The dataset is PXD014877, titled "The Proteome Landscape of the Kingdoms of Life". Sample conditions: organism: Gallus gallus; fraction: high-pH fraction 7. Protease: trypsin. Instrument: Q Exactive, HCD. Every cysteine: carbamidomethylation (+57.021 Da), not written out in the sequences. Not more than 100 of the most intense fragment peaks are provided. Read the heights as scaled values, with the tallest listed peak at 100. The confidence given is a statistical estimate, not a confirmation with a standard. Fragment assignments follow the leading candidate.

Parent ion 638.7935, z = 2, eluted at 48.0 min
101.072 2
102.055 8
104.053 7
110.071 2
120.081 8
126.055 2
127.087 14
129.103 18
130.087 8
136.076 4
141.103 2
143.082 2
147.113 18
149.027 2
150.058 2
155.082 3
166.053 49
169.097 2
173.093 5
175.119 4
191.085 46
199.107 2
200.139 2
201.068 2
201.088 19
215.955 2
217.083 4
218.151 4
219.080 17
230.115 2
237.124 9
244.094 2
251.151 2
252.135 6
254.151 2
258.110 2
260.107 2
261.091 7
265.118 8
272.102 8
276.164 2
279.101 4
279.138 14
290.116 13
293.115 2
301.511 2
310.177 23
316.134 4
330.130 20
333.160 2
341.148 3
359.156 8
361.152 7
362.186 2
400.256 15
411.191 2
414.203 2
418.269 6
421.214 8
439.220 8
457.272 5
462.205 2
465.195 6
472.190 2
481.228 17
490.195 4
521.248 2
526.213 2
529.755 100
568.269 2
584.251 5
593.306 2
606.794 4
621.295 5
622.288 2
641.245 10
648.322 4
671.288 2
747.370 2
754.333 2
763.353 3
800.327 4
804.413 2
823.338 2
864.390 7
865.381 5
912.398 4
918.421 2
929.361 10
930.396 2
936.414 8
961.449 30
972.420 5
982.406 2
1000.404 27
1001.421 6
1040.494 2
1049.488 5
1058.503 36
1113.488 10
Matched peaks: 529.755: y10^2, 191.085: a2, 1058.503: y10, 961.449: y9, 147.113: y1, 129.103: y1-H2O, 481.228: y9^2, 219.080: b2, 400.256: y4-H2O, 641.245: int PPTDDD, 130.087: y1-NH3, 104.053: imm(M), 864.390: y8, 252.135: b3-CH4SO, 418.269: y4, 217.083: int TD, 316.134: b3, 606.794: precursor-CH4SO^2, 218.151: y2, 648.322: y6, 155.082: b2-CH4SO, 763.353: y7, 411.191: int PPTD, 169.097: int AP, 1040.494: y10-H2O, 200.139: y2-H2O, 141.103: int AP-CO, 201.068: b2-H2O, 526.213: int PPTDD, 199.107: int PT
What it could be: {"M[+15.9949]APPTDDDLSAK": 0.90}
Modifications: oxidation on M1 | Chemical formula: C52H85N13O22S | Calculated monoisotopic mass: 1275.5653 Da | Intensity explained: 48% | From protein: PHD finger protein 3 (PHF3, A0A8V0X5R8) | Taxon: Gallus gallus